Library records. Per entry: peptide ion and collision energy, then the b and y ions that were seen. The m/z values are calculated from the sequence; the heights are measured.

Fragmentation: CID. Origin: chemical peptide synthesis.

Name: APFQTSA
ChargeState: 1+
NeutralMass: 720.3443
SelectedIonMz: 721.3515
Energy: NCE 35
# m/z	RA	ion
278.135	4.0	y3
316.166	12.0	b3
406.193	21.0	y4
444.224	81.0	b4
545.272	100.0	b5
553.262	18.0	y5
632.304	59.0	b6
650.314	31.0	y6

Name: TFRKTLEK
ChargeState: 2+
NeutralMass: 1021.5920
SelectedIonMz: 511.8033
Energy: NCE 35
# m/z	RA	ion
147.113	4.8	y1
276.155	9.5	y2
374.229	9.5	b6 2+
389.239	9.5	y3
405.224	9.5	b3
438.751	28.6	b7 2+
461.279	9.5	y7 2+
490.287	33.3	y4
533.319	9.5	b4
618.382	4.8	y5
634.367	9.5	b5
747.451	28.6	b6
876.494	100.0	b7

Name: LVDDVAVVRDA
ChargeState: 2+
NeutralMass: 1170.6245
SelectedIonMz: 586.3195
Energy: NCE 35
# m/z	RA	ion
205.082	8.0	y2
213.160	12.0	b2
328.187	9.0	b3
361.183	54.0	y3
365.216	1.0	y7 2+
422.730	1.0	y8 2+
443.214	18.0	b4
460.251	76.0	y4
480.243	4.0	y9 2+
484.282	46.0	b9 2+
542.282	100.0	b5
559.320	49.0	y5
613.319	31.0	b6
630.357	85.0	y6
712.388	42.0	b7
729.425	11.0	y7
811.456	37.0	b8
844.452	11.0	y8
959.479	57.0	y9
967.557	33.0	b9
1058.548	3.0	y10